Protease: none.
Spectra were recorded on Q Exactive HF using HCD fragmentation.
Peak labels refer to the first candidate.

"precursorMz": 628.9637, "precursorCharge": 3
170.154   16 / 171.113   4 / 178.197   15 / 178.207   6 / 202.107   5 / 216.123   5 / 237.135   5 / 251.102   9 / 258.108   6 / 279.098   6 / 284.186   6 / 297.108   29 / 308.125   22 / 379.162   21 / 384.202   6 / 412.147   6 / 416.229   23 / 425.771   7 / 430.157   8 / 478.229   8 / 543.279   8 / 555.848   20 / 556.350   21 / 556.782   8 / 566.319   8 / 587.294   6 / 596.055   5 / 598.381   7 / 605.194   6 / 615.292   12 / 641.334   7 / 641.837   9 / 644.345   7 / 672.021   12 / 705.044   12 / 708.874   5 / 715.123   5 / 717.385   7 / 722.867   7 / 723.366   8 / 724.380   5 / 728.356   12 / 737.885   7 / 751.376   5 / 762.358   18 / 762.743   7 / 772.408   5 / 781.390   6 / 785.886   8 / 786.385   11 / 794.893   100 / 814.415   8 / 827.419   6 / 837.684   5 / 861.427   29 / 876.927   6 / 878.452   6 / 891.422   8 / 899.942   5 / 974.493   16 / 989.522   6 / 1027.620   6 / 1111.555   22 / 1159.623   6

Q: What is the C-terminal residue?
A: D = aspartate.

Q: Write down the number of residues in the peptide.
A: Length: 17 residues.

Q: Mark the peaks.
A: 297.108 [y2 +YD]; 308.125 [b3 +SGY]; 379.162 [b4 +A]; 478.229 [b5 +V]; 615.292 [b6 +H]; 762.358 [b7 +F]; 861.427 [b8 +V]; 989.522 [b9 +K]; 1159.623 [b11 +GL]; 644.345 [b12++ +Q]; 708.874 [b13++ +E]; 794.893 [b15++ +GD]; 279.098 [y2-H2O]; 785.886 [b15-H2O++]; 786.385 [b15-NH3++]; 587.294 [a6]; 171.113 [AV internal]; 237.135 [VH internal]; 258.108 [QE internal]; 384.202 [VHF internal]; 430.157 [QEGD internal]

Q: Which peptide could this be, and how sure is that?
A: SGYAVHFVKGLQEGDYD [0.99]

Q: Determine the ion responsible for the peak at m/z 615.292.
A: Peak m/z 615.292 -> b6: the first 6 residues (SGYAVH), charge 1+.

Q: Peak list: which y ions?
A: y2.

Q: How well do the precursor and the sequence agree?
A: Theoretical m/z = 628.9636, thus error = +0.1 ppm.